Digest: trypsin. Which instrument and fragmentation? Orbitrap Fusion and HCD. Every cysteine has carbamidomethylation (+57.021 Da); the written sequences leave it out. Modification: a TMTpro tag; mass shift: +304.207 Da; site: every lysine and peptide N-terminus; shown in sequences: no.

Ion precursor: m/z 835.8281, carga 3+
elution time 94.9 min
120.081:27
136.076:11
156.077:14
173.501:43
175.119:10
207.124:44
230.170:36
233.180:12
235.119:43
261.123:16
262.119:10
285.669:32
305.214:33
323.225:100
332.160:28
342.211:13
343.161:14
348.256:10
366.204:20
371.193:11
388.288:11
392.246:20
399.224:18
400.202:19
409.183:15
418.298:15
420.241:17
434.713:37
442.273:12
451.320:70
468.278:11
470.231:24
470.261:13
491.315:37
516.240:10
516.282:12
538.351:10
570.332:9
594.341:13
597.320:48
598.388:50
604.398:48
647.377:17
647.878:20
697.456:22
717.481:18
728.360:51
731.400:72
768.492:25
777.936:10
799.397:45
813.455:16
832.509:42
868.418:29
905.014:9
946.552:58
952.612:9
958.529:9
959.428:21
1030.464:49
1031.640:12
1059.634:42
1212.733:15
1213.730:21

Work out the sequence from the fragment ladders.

The precursor at m/z 835.8281, charge 3+, has a neutral mass of 2504.462 Da.

In the y series, reading runs from the C-terminus and begins at water plus a proton (19.018):
y1 451.320: +432.302 = K(+304.21)
y2 598.388: +147.068 = F
y3 697.456: +99.068 = V
y4 768.492: +71.036 = A
y6 952.612: +184.120 = a gap, perhaps A + L/I
y8 1212.733: +260.121 = a gap, perhaps L/I + M(+15.99), or P + Y
From the end of the y ladder to the whole peptide (MH+): 1292.74 = residues not identified by this step

Start at 1.007 (a proton) and follow the b series from the N-terminus:
b1 392.246: +391.239 = S with the terminal +304.21
b2 491.315: +99.069 = V
b3 604.398: +113.083 = L/I
b4 717.481: +113.083 = L/I
b5 832.509: +115.028 = D
b6 946.552: +114.043 = N
b7 1059.634: +113.082 = L/I

Across the two ladders, b 1059.634 to the complement of y 1212.733: 234.11 = a gap, perhaps A + Y, or F + S, or H + P

Partial sequence: SVLLDNL<234.11><260.121><184.120>AVFK. Read L as L or I.

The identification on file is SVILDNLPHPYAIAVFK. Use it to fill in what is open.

234.11: PH, 234.112 by calculation
260.121: PY, 260.116 by calculation
184.120: AI, 184.121 by calculation
Total: 2504.465 Da calculated, 2504.462 Da from the precursor.

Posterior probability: 99%
Peak annotations:
120.081  F immonium
136.076  Y immonium
305.214  whole tag
332.160  int PYA
343.161  int LDN
392.246  b1
451.320  y1
491.315  b2
516.282  int PYAIA
598.388  y2
604.398  b3
647.377  b9(2+)
647.878  b9(2+) 13C
697.456  y3
717.481  b4
768.492  y4
832.509  b5
905.014  b14(2+)
946.552  b6
952.612  y6
1031.640  a7
1059.634  b7
1212.733  y8
1213.730  y8 13C